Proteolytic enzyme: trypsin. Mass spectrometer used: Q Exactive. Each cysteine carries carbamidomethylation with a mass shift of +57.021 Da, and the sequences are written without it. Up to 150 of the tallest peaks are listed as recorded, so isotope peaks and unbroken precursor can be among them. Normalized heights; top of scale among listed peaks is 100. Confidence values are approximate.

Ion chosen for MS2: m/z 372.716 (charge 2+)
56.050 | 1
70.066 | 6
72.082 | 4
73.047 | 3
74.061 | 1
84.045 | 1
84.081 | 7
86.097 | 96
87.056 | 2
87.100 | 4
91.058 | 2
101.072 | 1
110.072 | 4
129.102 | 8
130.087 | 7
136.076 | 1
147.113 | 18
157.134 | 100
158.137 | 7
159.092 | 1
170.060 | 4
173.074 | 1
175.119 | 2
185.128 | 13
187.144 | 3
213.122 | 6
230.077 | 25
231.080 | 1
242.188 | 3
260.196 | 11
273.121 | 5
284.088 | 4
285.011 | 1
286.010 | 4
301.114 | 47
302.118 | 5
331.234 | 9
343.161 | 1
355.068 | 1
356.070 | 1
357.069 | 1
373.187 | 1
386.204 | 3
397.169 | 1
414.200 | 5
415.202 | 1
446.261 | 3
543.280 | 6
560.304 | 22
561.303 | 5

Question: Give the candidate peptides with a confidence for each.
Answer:
1) LANDALK | high

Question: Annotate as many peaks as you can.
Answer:
* 84.081 = immonium K-NH3
* 86.097 = immonium L/I
* 87.056 = immonium N
* 87.100 = immonium L/I iso1
* 129.102 = y1-H2O+
* 130.087 = y1-NH3+
* 147.113 = y1+
* 157.134 = a2+
* 158.137 = a2+ iso1
* 185.128 = b2+
* 230.077 = int ND
* 231.080 = int ND iso1
* 242.188 = y2-H2O+
* 260.196 = y2+
* 301.114 = int AND
* 302.118 = int AND iso1
* 331.234 = y3+
* 386.204 = a4+
* 397.169 = b4-NH3+
* 414.200 = b4+
* 415.202 = b4+ iso1
* 446.261 = y4+
* 543.280 = y5-NH3+
* 560.304 = y5+
* 561.303 = y5+ iso1

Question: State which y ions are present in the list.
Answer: y1, y2, y3, y4 and y5.

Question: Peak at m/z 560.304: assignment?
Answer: m/z 560.304 represents y5+, namely the last 5 residues (NDALK), charge 1+.

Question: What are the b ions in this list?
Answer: b2 and b4.